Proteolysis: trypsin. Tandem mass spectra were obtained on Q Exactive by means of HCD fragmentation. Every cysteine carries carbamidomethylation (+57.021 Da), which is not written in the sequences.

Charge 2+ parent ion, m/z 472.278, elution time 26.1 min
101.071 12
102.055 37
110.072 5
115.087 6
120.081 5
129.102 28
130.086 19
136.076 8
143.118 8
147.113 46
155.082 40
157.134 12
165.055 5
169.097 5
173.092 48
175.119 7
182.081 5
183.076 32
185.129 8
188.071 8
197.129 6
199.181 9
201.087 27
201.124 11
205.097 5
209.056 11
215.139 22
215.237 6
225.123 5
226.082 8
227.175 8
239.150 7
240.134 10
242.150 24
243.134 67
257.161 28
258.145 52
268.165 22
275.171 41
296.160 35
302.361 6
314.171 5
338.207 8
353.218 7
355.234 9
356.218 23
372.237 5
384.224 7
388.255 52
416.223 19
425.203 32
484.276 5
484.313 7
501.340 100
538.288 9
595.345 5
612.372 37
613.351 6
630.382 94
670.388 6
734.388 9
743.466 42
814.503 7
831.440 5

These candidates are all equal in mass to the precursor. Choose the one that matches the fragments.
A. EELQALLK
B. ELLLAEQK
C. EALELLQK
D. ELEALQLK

Result: C, EALELLQK.

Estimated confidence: 99%
Identified fragments:
- 147.113: y1
- 275.171: y2
- 388.255: y3
- 501.340: y4
- 630.382: y5
- 743.466: y6
- 372.237: y6^2
- 814.503: y7
- 201.087: b2
- 314.171: b3
- 129.102: y1-H2O
- 130.086: y1-NH3
- 257.161: y2-H2O
- 258.145: y2-NH3
- 484.313: y4-NH3
- 612.372: y5-H2O
- 613.351: y5-NH3
- 183.076: b2-H2O
- 296.160: b3-H2O
- 425.203: b4-H2O
- 538.288: b5-H2O
- 102.055: a1
- 173.092: a2
- 157.134: internal AL-CO
- 185.129: internal AL
- 199.181: internal LL-CO
- 215.139: internal LE-CO
- 225.123: internal LE-H2O
- 227.175: internal LL
- 242.150: internal LQ
- 243.134: internal LE
- 338.207: internal LEL-H2O
- 355.234: internal LLQ
- 356.218: internal LEL
- 484.276: internal ELLQ
- 101.071: imm. Q